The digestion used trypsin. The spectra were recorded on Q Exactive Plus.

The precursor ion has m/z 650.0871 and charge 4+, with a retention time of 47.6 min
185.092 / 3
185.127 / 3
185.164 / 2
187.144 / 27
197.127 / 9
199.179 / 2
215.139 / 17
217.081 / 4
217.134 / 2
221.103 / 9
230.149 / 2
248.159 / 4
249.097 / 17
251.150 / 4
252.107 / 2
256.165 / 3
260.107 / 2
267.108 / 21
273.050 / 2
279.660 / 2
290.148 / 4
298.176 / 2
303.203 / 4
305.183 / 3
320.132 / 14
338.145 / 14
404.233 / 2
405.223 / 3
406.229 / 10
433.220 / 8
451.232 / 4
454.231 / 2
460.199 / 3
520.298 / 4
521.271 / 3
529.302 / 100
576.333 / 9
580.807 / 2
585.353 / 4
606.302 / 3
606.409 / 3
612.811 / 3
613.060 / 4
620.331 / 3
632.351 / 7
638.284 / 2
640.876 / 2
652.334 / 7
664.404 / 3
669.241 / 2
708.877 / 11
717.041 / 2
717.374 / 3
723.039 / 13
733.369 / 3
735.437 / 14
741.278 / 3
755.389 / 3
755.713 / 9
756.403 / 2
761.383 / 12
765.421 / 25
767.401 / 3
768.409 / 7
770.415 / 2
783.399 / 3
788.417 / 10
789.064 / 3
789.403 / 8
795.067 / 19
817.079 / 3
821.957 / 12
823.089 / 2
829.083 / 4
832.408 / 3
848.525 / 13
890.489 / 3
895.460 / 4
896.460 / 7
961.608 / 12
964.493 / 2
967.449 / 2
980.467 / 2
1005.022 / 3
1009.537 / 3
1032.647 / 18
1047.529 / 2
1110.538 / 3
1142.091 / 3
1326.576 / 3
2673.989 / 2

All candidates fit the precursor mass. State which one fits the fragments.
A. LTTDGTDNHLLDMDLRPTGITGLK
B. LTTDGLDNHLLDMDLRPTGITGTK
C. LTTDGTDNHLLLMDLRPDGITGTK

Pick C, LTTDGTDNHLLLMDLRPDGITGTK.

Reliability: firm, 99%
What each peak is: a2 = 187.144 | b2-H2O = 197.127 | b2 = 215.139 | internal-TD = 217.081 | y2-H2O = 230.149 | y2 = 248.159 | internal-HL = 251.150 | internal-NH = 252.107 | b3-H2O = 298.176 | y3 = 305.183 | y4 = 406.229 | y10-H2O^2+ = 520.298 | y10^2+ = 529.302 | y6 = 576.333 | y12^2+ = 652.334 | y13^2+ = 708.877 | y20^3+ = 723.039 | y21^3+ = 761.383 | y14^2+ = 765.421 | y8 = 788.417 | y22^3+ = 795.067 | y15^2+ = 821.957 | y16^2+ = 890.489 | b16-H2O^2+ = 896.460 | y18^2+ = 1005.022
Likely interfering peptide: EHALLAFTLGVK, charge 2, m/z 649.88; its peaks: b2 = 267.108 | y3 = 303.203 | b3 = 338.145 | b4 = 451.232 | y6 = 664.404 | y7 = 735.437 | y8 = 848.525 | y9 = 961.608 | y10 = 1032.647